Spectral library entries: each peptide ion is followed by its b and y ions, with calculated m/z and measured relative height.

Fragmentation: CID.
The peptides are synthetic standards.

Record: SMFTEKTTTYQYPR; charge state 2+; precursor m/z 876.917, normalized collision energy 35
272.172;4[y2] 366.148;4[b3] 413.194;1[b7^2] 435.235;9[y3]
467.196;3[b4] 514.242;1[b9^2] 515.254;2[y8^2] 563.294;11[y4]
579.301;7[y9^2] 596.238;7[b5] 643.822;5[y10^2] 694.346;14[y11^2]
724.333;5[b6] 726.357;22[y5] 741.334;1[b12^2] 767.880;36[y12^2]
825.381;19[b7] 827.405;24[y6] 833.401;7[y13^2] 926.429;5[b8]
928.452;52[y7] 1027.476;4[b9] 1029.500;100[y8] 1157.595;47[y9]
1190.540;3[b10] 1286.638;15[y10] 1318.598;5[b11] 1387.685;9[y11]
1481.662;6[b12] 1534.754;3[y12] 1578.714;1[b13]

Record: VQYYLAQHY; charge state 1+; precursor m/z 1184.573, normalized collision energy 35
391.198;3[b3] 447.199;6[y3] 518.236;18[y4] 554.261;4[b4]
631.320;16[y5] 667.345;10[b5] 738.382;20[b6] 794.383;18[y6]
866.441;22[b7] 957.446;32[y7] 1003.500;100[b8] 1085.505;2[y8]

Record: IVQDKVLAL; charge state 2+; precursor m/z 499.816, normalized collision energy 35
203.139;23[y2] 213.160;35[b2] 272.197;1[y5^2] 292.674;1[b5^2]
316.223;5[y3] 341.218;14[b3] 342.208;2[b6^2] 393.740;43[y7^2]
398.750;2[b7^2] 415.292;3[y4] 434.269;40[b8^2] 443.274;8[y8^2]
456.245;6[b4] 543.386;4[y5] 584.340;6[b5] 658.413;29[y6]
683.409;13[b6] 786.472;100[y7] 796.493;47[b7] 867.530;49[b8]
885.540;4[y8]

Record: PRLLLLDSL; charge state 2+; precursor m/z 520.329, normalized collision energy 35
219.134;30[y2] 254.161;6[b2] 297.210;1[b5^2] 334.161;18[y3]
353.752;4[b6^2] 367.245;3[b3] 411.266;46[b7^2] 447.245;14[y4]
454.782;100[b8^2] 471.803;1[y8^2] 480.329;28[b4] 560.329;12[y5]
593.413;60[b5] 673.413;2[y6] 706.497;92[b6] 786.497;4[y7]
821.524;66[b7] 908.556;20[b8] 942.598;1[y8]

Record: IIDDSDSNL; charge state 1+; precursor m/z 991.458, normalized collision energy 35
333.177;2[y3] 342.202;4[b3] 448.204;2[y4] 457.229;8[b4]
535.236;8[y5] 544.261;20[b5] 650.263;10[y6] 659.288;44[b6]
746.320;58[b7] 765.290;30[y7] 860.363;100[b8] 878.374;9[y8]

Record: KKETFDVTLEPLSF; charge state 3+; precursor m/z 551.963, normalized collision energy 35
166.086;6[y1] 244.147;1[b4^2] 253.118;15[y2] 257.197;1[b2]
317.682;1[b5^2] 366.202;1[y3] 375.195;2[b6^2] 386.240;1[b3]
424.729;3[b7^2] 463.255;8[y4] 475.253;2[b8^2] 531.795;3[b9^2]
592.298;1[y5] 596.316;16[b10^2] 634.356;1[b5] 644.843;1[b11^2]
701.385;89[b12^2] 705.382;1[y6] 744.901;100[b13^2] 749.383;1[b6]
806.429;1[y7] 848.451;1[b7] 905.498;1[y8] 949.499;1[b8]
1020.525;1[y9] 1191.626;1[b10]

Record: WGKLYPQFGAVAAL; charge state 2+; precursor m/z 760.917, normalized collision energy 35
244.108;1[b2] 274.176;2[y3] 372.203;5[b3] 373.245;6[y4]
444.282;1[y5] 485.287;6[b4] 501.303;7[y6] 510.769;1[b8^2]
539.279;1[b9^2] 574.798;3[b10^2] 624.332;10[b11^2] 648.350;100[b5]
648.372;100[y7] 659.851;25[b12^2] 695.369;52[b13^2] 745.403;2[b6]
776.430;1[y8] 873.462;96[b7] 873.483;96[y9] 1020.530;11[b8]
1036.546;9[y10] 1077.552;2[b9] 1148.589;9[b10] 1149.630;7[y11]
1247.657;14[b11] 1277.725;1[y12] 1318.694;4[b12] 1334.747;1[y13]
1389.731;1[b13]

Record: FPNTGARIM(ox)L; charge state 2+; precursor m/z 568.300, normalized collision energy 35
245.128;11[b2] 279.137;4[y2] 310.183;1[y5^2] 338.694;1[y6^2]
359.171;4[b3] 389.218;2[y7^2] 392.221;4[y3] 429.235;7[b8^2]
446.239;3[y8^2] 460.219;8[b4] 494.766;100[y9^2] 502.753;34[b9^2]
517.241;2[b5] 548.323;7[y4] 588.278;1[b6] 619.360;9[y5]
676.381;42[y6] 744.379;6[b7] 777.429;22[y7] 857.463;8[b8]
891.472;37[y8] 988.524;3[y9] 1004.498;1[b9]

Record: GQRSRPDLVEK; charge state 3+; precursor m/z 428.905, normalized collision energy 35
138.581;1[y2^2] 147.113;7[y1] 186.087;1[b2] 188.116;1[y3^2]
215.114;1[b4^2] 276.155;2[y2] 293.164;5[b5^2] 342.188;2[b3]
350.697;5[y6^2] 375.224;1[y3] 399.204;29[b7^2] 429.220;1[b4]
455.746;11[b8^2] 472.264;2[y8^2] 488.308;7[y4] 505.281;29[b9^2]
550.315;1[y9^2] 569.802;100[b10^2] 585.322;1[b5] 603.335;1[y5]
614.344;1[y10^2] 682.374;1[b6] 700.388;2[y6] 797.401;1[b7]
910.485;1[b8]